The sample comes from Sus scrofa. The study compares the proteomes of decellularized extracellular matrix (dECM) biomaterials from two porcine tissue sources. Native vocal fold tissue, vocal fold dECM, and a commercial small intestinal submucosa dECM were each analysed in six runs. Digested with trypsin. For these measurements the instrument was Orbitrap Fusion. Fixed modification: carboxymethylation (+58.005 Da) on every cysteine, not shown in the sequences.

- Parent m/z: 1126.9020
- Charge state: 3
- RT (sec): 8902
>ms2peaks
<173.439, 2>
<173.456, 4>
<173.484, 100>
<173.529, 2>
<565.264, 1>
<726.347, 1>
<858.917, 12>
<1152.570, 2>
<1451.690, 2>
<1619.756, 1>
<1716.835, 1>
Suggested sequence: LCPPTPGQVLLDAVLSPPAPSDPSFAQFQAEK
Certainty: tentative, 60%
Ions assigned: 858.92 [y16++], 1152.57 [y10], 1451.69 [y13], 1716.84 [y16], 1619.76 [y15], 726.35 [y13++]